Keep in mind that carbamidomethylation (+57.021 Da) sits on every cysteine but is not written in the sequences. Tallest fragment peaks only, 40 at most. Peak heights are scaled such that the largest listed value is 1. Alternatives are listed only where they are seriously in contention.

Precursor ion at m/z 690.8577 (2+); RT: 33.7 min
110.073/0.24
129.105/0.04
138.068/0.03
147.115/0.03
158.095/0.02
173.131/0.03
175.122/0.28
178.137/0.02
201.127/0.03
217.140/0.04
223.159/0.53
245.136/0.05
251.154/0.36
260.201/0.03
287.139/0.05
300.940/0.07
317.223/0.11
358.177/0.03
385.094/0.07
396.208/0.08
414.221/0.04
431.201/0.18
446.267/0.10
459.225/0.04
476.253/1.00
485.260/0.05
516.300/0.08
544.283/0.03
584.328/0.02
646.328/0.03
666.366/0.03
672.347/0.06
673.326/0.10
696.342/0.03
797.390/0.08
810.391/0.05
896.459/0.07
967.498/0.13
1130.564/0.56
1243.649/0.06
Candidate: HIYAVTYTQER (confidence 99%)
PTMs: none | Elemental formula: C62H93N17O19 | Explained intensity: 54% | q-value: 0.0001 | Organism: Brochothrix thermosphacta | Stretches of unproven order: Y7-E10
Ion assignments:
* 110.073 = imm H
* 158.095 = y1-NH3
* 173.131 = internal VT-CO
* 175.122 = y1
* 201.127 = internal VT
* 223.159 = a2
* 251.154 = b2
* 287.139 = y2-NH3
* 396.208 = b3-H2O
* 414.221 = b3
* 485.260 = b4
* 584.328 = b5
* 696.342 = y5
* 797.390 = y6
* 896.459 = y7
* 967.498 = y8
* 1130.564 = y9
* 1243.649 = y10

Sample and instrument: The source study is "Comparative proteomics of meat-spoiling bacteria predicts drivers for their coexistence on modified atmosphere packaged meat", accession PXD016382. Experimental condition: material: bacterial cells; medium: meat simulation medium; time: exponential growth phase. The proteins had been digested by trypsin. The spectra come from Q Exactive HF-X, and fragmentation was by HCD.